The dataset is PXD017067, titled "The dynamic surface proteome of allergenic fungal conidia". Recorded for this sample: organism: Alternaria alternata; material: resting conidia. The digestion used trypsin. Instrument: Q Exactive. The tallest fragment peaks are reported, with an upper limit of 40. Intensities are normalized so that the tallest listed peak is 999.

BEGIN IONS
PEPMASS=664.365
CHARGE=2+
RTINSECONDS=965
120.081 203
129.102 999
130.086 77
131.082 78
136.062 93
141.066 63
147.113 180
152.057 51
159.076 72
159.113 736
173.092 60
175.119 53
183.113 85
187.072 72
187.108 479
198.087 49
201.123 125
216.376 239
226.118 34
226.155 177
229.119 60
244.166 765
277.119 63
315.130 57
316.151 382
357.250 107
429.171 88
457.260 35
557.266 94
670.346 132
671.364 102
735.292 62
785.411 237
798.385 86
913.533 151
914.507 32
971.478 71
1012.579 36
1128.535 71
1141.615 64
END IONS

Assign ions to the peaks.
147.11 y1 +K; 244.17 y2 +P; 357.25 y3 +L; 671.36 y6 +AQD; 785.41 y7 +N; 457.26 y8 2+ +K; 1012.58 y9 +V; 1141.62 y10 +E; 187.11 b2 +SV; 316.15 b3 +E; 971.48 b9; 129.10 y1-H2O; 130.09 y1-NH3; 226.16 y2-H2O; 159.11 a2; 201.12 internal VE-CO; 229.12 internal VE; 315.13 internal AQD; 429.17 internal NAQD

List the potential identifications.
SVEVKNAQDLPK, probability 99%

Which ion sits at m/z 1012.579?
The peak at m/z 1012.579 is assigned to y9, which represents the last 9 residues (VKNAQDLPK), charge 1+.

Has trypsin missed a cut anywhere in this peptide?
1 found, after K5.